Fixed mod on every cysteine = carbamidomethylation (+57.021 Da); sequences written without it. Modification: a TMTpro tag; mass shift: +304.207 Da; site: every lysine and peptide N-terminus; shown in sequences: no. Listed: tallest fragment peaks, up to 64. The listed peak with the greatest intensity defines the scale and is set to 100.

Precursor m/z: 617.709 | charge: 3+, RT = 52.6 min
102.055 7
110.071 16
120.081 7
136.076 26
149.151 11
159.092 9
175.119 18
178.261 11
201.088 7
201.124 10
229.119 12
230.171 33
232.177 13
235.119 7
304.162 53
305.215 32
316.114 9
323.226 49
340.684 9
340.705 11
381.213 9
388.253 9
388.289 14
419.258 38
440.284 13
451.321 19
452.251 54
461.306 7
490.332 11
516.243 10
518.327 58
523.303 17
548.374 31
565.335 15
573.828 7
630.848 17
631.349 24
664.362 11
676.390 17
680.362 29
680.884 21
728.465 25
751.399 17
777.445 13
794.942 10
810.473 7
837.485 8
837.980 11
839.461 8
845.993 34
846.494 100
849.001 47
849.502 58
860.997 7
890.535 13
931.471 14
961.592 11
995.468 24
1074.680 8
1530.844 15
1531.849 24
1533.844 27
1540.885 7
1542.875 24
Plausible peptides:
1. NSASLIWARPK (90%)
Modified residues: only the fixed ones
Monoisotopic mass: 1850.1023 Da
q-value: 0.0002
Protein's organism: Mus musculus
Neutral mass: 1850.105 Da
Fragment ions: b1+ at 419.26 | cleaved tag at 305.22 | y2+ at 548.37 | y1+ at 451.32 | b6+ at 890.54 | b5+ at 777.45 | b4+ at 664.36 | y5+ at 961.59 | immonium W at 159.09 | y6+ at 1074.68

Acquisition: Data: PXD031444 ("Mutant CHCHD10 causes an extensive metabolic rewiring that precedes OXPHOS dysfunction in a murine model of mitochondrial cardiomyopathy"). Material from Mus musculus was analysed. Experimental condition: material: heart. The enzyme used for digestion was trypsin. Acquisition: HCD on Orbitrap Fusion Lumos.